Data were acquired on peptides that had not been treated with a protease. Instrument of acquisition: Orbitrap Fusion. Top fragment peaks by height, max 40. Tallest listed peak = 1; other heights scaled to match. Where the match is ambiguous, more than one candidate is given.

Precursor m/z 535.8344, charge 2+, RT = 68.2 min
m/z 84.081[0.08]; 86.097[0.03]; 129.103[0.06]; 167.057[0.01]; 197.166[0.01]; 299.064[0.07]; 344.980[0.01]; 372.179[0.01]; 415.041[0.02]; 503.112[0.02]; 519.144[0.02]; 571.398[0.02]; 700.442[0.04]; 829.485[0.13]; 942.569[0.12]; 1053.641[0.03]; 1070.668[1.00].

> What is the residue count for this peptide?
9 residues long.

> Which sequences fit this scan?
{"KLEEILRGL": "90%", "KIEEVRAIL": "5%"}
More than one peptide fits the precursor and some of the fragments.

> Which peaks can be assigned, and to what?
m/z 84.08: imm. K-17
m/z 86.10: imm. L/I
m/z 571.40: y5
m/z 700.44: y6
m/z 829.49: y7
m/z 942.57: y8

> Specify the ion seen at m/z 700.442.
The m/z 700.442 peak is y6, meaning the last 6 residues (EILRGL), charge 1+.

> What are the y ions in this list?
y5, y6, y7 and y8.